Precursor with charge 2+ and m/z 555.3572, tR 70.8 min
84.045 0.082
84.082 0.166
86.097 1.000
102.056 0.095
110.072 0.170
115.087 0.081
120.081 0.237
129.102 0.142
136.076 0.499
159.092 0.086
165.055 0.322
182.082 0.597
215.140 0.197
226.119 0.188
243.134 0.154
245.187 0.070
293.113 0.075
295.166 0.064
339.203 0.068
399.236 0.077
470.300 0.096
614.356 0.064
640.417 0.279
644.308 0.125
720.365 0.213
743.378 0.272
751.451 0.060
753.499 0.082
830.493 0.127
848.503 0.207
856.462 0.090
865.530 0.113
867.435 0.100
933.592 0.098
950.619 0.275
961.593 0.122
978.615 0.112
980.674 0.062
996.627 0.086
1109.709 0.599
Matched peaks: 245.187 y2 +LL; 470.300 y4 +PQ; 980.674 y8; 243.134 b2 +EL; 399.236 b3 +R; 640.417 b5 +LK; 865.530 b7 +PQ; 978.615 b8 +L; 848.503 b7-NH3; 961.593 b8-NH3; 102.056 a1; 215.140 a2; 950.619 a8; 1109.709 p; 339.203 internal PQL; 84.045 immonium E-H2O; 84.082 immonium K-NH3; 86.097 immonium L/I
Suggested sequence: ELRLKPQLL
Chance of being right: 0.99
Other possibilities: -
Elemental formula: C51H92N14O13
Calculated monoisotopic mass: 1108.6968 Da
Error: +2.7 ppm
Explained intensity: 50%
Backbone bonds with an ion: 6 of 8
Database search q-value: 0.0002
Order not fixed by the main ion series: L4-K5, P6-Q7

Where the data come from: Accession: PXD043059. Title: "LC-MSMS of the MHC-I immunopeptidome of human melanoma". organism=Homo sapiens. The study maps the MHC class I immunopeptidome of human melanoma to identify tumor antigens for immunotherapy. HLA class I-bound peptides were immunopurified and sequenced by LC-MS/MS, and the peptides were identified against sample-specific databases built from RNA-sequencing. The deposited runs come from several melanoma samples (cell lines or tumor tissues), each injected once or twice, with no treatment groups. No enzymatic digestion preceded the measurement of these peptides. MS used: orbitrap.